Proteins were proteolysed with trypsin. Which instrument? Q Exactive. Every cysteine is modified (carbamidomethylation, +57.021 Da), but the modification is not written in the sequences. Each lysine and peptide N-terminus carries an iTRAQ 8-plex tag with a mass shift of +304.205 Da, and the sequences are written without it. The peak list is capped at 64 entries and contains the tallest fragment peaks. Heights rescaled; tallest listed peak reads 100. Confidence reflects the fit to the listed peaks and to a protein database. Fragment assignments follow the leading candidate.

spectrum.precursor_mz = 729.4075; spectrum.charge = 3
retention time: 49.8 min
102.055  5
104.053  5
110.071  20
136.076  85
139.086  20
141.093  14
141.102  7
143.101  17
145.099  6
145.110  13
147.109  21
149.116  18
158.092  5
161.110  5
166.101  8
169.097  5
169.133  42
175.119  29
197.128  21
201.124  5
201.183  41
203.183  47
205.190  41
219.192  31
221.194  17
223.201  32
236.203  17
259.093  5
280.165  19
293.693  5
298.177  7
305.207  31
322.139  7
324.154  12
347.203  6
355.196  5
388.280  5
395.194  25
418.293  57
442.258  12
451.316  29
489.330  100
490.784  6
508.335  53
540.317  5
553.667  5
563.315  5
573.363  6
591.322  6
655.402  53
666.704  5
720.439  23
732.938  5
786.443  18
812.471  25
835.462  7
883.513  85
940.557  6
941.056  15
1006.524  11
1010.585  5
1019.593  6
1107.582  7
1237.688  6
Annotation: 451.316 (y1), 508.335 (y2), 655.402 (y3), 786.443 (y4), 1006.524 (y6), 1107.582 (y7), 418.293 (b1), 489.330 (b2), 812.471 (b5), 883.513 (b6), 1237.688 (b10), 141.102 (int. AP-CO), 169.097 (int. AP), 169.133 (int. PV-CO), 197.128 (int. PV), 322.139 (int. TGY), 324.154 (int. PPE), 355.196 (int. PVTG), 102.055 (Imm-E), 104.053 (Imm-M), 136.076 (Imm-Y), 305.207 (intact tag)
Match: IAPPEAPVTGYMFGK (99%)
Mods: only the fixed ones; Chemical formula: C88[13C]14H160N22[15N]2O26S; Error: -2.7 ppm; Bond coverage: 11 of 14; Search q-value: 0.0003; Observed mass: 2185.201 Da; Stretches of unproven order: P3-E5, P7-V8